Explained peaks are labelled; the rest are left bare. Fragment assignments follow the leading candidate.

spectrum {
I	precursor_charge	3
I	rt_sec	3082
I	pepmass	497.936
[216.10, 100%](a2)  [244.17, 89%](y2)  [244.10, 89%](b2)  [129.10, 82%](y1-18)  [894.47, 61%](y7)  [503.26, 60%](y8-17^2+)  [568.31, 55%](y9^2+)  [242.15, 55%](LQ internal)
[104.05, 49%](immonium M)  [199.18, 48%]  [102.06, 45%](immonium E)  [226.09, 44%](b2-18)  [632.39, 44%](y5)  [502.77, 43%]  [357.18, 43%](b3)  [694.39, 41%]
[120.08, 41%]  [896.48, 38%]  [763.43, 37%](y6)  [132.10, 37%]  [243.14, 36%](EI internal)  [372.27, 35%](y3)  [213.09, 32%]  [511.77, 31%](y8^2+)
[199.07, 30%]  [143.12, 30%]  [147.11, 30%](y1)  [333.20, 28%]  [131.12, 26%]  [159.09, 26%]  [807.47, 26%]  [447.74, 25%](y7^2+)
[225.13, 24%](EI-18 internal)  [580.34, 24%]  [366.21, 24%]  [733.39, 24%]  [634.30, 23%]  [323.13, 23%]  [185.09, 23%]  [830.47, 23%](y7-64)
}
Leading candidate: NEILQMMM[+15.9949]IKPK, probability 0.95
Chemical formula: C64H114N16O18S3
Theoretical neutral mass: 1490.7659 Da
Explained intensity: 64%
Cleavages seen: 9 of 11
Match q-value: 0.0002
Residues the ladder does not order: N1-E2, M8-I9

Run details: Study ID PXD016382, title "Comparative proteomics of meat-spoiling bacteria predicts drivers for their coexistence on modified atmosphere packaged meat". Sample conditions: material: bacterial cells; medium: meat simulation medium; time: exponential growth phase. Proteins were subjected to digestion with trypsin. Instrument used: Q Exactive HF-X. Fragmentation used: HCD.